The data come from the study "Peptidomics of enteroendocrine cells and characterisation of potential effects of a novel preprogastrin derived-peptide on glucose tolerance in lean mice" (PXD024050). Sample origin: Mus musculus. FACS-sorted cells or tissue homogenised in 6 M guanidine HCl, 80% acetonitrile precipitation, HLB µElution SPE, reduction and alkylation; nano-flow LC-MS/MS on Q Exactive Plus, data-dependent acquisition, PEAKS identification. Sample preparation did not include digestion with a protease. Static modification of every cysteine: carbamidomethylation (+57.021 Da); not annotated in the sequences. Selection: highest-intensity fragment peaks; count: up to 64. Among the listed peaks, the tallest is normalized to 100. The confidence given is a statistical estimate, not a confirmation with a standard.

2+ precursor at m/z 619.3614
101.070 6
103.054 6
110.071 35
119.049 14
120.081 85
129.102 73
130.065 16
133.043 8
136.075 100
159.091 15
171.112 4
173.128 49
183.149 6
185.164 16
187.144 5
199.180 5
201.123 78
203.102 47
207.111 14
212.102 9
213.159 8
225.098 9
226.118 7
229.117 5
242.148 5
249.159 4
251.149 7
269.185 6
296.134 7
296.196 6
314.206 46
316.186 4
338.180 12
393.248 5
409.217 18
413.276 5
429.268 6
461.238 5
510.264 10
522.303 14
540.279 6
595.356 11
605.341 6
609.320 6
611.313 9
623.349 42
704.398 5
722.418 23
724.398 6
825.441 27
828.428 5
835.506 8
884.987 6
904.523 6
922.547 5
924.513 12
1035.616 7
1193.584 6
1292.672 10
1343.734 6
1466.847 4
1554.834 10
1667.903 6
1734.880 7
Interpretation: SLLVTLASHLPS
Est. probability: 99%
Other contenders: none in contention
PTMs: none
Elemental formula: C56H96N14O17
Monoisotopic mass: 1236.7078 Da
Intensity explained: 37%
Bond coverage: 8 of 11
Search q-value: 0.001
Protein: Hemoglobin subunit alpha (HBA, P01966)
Location: 105-116
Organism: Bos taurus
Precursor neutral mass: 1236.708 Da
Order taken from the database: S1-L2, S8-H9, P11-S12
Peak labels:
101.070 6 unassigned
103.054 6 unassigned
110.071 35 H immonium
119.049 14 unassigned
120.081 85 unassigned
129.102 73 unassigned
130.065 16 unassigned
133.043 8 unassigned
136.075 100 unassigned
159.091 15 unassigned
171.112 4 unassigned
173.128 49 a2
183.149 6 unassigned
185.164 16 unassigned
187.144 5 unassigned
199.180 5 unassigned
201.123 78 b2
203.102 47 y2
207.111 14 unassigned
212.102 9 unassigned
213.159 8 unassigned
225.098 9 unassigned
226.118 7 unassigned
229.117 5 unassigned
242.148 5 unassigned
249.159 4 unassigned
251.149 7 unassigned
269.185 6 unassigned
296.134 7 internal ASH
296.196 6 b3-H2O
314.206 46 b3
316.186 4 y3
338.180 12 internal SHL
393.248 5 unassigned
409.217 18 internal LASH
413.276 5 b4
429.268 6 unassigned
461.238 5 unassigned
510.264 10 unassigned
522.303 14 unassigned
540.279 6 y5
595.356 11 unassigned
605.341 6 unassigned
609.320 6 unassigned
611.313 9 y6
623.349 42 unassigned
704.398 5 unassigned
722.418 23 unassigned
724.398 6 y7
825.441 27 y8
828.428 5 unassigned
835.506 8 unassigned
884.987 6 unassigned
904.523 6 b9-H2O
922.547 5 unassigned
924.513 12 y9
1035.616 7 b10
1193.584 6 unassigned
1292.672 10 unassigned
1343.734 6 unassigned
1466.847 4 unassigned
1554.834 10 unassigned
1667.903 6 unassigned
1734.880 7 unassigned